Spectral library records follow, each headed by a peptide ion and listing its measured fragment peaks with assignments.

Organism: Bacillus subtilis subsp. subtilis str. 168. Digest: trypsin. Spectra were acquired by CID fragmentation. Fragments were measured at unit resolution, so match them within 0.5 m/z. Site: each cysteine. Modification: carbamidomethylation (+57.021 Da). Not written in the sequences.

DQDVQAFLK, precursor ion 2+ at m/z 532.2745
193.0 6
243.2 12 y2-NH3
244.2 13 b2
302.2 13
317.2 8
359.2 10 b3
418.2 7
430.3 8
434.3 9
458.3 9 b4
459.3 9
467.2 6
473.5 8
474.7 6
476.5 7
478.4 10 y4
479.4 16
480.4 6
485.1 9
486.4 14
489.5 11
490.5 16
499.8 16
501.1 20
502.5 10
504.4 13
506.6 6
511.0 43
511.9 19
512.9 12
513.6 7
515.4 55
518.3 11
519.2 49
521.0 6
521.9 10
524.1 100
524.9 17
587.4 6
588.5 10
606.4 13 y5
607.5 18
620.4 9
628.3 7
642.5 10
651.0 7
657.3 6 b6
658.5 8
677.1 12
692.7 6
705.3 14 y6
706.4 15
730.5 8
731.5 7
735.5 6
749.3 7
757.5 15
804.6 8 b7
805.4 9
820.6 23 y7
821.5 56
822.5 50
823.6 12
918.5 12
Match confidence: near certain